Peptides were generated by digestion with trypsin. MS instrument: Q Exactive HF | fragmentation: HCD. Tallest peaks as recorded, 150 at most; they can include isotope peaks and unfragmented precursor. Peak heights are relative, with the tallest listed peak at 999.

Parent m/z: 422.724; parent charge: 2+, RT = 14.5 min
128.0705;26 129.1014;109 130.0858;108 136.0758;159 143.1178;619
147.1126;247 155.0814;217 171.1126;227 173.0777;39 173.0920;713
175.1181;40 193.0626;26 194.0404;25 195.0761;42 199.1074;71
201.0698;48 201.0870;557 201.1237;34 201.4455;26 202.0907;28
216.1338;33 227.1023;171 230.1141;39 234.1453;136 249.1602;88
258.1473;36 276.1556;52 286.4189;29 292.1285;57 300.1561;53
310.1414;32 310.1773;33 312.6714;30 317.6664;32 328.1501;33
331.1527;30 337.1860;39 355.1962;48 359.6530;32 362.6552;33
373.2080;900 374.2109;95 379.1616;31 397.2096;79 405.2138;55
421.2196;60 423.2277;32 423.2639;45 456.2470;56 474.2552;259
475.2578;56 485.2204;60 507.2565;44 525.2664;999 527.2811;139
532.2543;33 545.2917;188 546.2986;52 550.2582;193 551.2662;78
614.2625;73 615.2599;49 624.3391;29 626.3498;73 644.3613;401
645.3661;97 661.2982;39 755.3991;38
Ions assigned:
| m/z | ion |
|---|---|
| 147.1126 | y1 +K |
| 276.1556 | y2 +E |
| 373.2080 | y3 +P |
| 474.2552 | y4 +T |
| 545.2917 | y5 +A |
| 644.3613 | y6 +V |
| 201.0870 | b2 +AE |
| 300.1561 | b3 +V |
| 129.1014 | y1-H2O |
| 130.0858 | y1-NH3 |
| 258.1473 | y2-H2O |
| 355.1962 | y3-H2O |
| 456.2470 | y4-H2O |
| 527.2811 | y5-H2O |
| 626.3498 | y6-H2O |
| 755.3991 | y7-H2O |
| 173.0920 | a2 |
| 143.1178 | int VA-CO |
| 171.1126 | int VA |
| 199.1074 | int TP |
| 227.1023 | int PE |
| 310.1414 | int TPE-H2O |
| 328.1501 | int TPE |
| 202.0907 | b2 isotope |
| 374.2109 | y3 isotope |
| 475.2578 | y4 isotope |
| 546.2986 | y5 isotope |
| 645.3661 | y6 isotope |
Proposed sequence: AEVATPEK
How sure: high
Formula: C36H61N9O14 | Backbone bonds with an ion: 6 of 7 | Observed mass: 843.433 Da